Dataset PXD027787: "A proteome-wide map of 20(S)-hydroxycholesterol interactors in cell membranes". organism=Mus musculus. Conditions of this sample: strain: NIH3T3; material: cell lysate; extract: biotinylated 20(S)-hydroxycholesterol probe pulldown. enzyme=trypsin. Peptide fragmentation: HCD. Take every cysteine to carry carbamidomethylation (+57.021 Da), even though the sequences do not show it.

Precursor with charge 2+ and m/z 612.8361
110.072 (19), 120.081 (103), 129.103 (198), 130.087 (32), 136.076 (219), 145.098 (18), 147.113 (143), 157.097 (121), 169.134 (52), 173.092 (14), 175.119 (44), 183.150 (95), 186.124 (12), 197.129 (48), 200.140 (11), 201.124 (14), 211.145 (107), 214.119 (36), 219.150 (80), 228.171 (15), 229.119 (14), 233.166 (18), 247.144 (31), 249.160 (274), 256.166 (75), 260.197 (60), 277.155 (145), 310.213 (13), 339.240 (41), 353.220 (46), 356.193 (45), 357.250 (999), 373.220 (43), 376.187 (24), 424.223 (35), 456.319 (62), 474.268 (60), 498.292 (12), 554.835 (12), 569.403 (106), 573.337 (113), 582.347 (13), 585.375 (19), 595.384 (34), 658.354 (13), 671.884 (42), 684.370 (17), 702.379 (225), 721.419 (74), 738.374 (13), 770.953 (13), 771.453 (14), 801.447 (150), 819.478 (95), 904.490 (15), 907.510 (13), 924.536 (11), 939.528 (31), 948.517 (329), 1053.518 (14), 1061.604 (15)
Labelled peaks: y1 (175.119) | y3 (373.220) | y4 (474.268) | y5 (573.337) | y6 (702.379) | y7 (801.447) | y8 (948.517) | y9 (1061.604) | b2 (277.155) | b3 (424.223) | y3-NH3 (356.193) | y6-H2O (684.370) | a2 (249.160) | FVE internal (376.187) | immonium F (120.081) | immonium Y (136.076)
Match: YIFVEVTPTR
How sure: 99%
Elemental formula: C58H89N13O16
Mass error: +2.1 ppm
Matched intensity: 39%
Backbone bonds with an ion: 8 of 9
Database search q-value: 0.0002
From protein: Mitochondrial import inner membrane translocase subunit Tim21 (Timm21, Q8CCM6)
Location: 223-232
Species: Mus musculus
Order not fixed by the main ion series: P8-T9